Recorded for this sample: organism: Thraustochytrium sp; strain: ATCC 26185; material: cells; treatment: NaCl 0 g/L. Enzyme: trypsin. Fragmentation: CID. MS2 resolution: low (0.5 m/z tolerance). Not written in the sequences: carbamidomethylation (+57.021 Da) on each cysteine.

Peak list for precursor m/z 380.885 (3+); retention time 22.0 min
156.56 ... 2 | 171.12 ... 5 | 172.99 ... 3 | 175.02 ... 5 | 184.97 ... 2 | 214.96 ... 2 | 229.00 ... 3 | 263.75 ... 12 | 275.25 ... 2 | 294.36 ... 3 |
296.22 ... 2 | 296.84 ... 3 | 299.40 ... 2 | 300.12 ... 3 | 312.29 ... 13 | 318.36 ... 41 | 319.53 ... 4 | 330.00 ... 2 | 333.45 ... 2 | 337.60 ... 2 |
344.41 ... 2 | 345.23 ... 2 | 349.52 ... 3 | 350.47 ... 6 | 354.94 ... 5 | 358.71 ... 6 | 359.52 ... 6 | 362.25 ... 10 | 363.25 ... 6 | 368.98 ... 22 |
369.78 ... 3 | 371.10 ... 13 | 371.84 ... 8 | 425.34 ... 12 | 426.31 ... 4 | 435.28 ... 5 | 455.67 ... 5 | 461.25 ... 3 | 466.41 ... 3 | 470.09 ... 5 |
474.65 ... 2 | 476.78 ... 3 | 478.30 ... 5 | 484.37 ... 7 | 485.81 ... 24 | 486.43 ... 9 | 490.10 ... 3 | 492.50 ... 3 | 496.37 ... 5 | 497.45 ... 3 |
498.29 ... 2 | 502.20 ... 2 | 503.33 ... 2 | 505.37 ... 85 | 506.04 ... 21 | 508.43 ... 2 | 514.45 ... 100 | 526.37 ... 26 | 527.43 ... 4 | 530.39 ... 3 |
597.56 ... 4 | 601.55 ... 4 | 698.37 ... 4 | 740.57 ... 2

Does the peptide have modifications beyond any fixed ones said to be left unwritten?
No modification to report.

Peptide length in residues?
Residues: 10.

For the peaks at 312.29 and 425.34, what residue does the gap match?
gap=113.05; residue=leucine or isoleucine (L/I); residue mass=113.08

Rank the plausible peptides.
- IGTETITLHR: very high, 99%

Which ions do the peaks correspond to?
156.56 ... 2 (?) | 171.12 ... 5 (b2) | 172.99 ... 3 (?) | 175.02 ... 5 (?) | 184.97 ... 2 (?) | 214.96 ... 2 (?) | 229.00 ... 3 (?) | 263.75 ... 12 (y4²⁺) | 275.25 ... 2 (?) | 294.36 ... 3 (?) |
296.22 ... 2 (?) | 296.84 ... 3 (?) | 299.40 ... 2 (?) | 300.12 ... 3 (?) | 312.29 ... 13 (y2) | 318.36 ... 41 (y8-H2O³⁺) | 319.53 ... 4 (?) | 330.00 ... 2 (?) | 333.45 ... 2 (?) | 337.60 ... 2 (?) |
344.41 ... 2 (?) | 345.23 ... 2 (?) | 349.52 ... 3 (?) | 350.47 ... 6 (?) | 354.94 ... 5 (?) | 358.71 ... 6 (?) | 359.52 ... 6 (?) | 362.25 ... 10 (?) | 363.25 ... 6 (?) | 368.98 ... 22 (?) |
369.78 ... 3 (?) | 371.10 ... 13 (y6²⁺) | 371.84 ... 8 (?) | 425.34 ... 12 (y3) | 426.31 ... 4 (?) | 435.28 ... 5 (y7²⁺) | 455.67 ... 5 (?) | 461.25 ... 3 (?) | 466.41 ... 3 (?) | 470.09 ... 5 (?) |
474.65 ... 2 (?) | 476.78 ... 3 (?) | 478.30 ... 5 (?) | 484.37 ... 7 (?) | 485.81 ... 24 (y8²⁺) | 486.43 ... 9 (?) | 490.10 ... 3 (?) | 492.50 ... 3 (?) | 496.37 ... 5 (?) | 497.45 ... 3 (?) |
498.29 ... 2 (?) | 502.20 ... 2 (?) | 503.33 ... 2 (?) | 505.37 ... 85 (y9-H2O²⁺) | 506.04 ... 21 (?) | 508.43 ... 2 (?) | 514.45 ... 100 (y9²⁺) | 526.37 ... 26 (y4) | 527.43 ... 4 (y4 13C) | 530.39 ... 3 (?) |
597.56 ... 4 (?) | 601.55 ... 4 (?) | 698.37 ... 4 (?) | 740.57 ... 2 (y6)

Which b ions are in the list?
b2.

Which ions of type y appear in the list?
y2, y3, y4, y6, y7, y8 and y9.

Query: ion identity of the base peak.
The peak at m/z 514.45 is y9²⁺: the last 9 residues (GTETITLHR), charge 2+.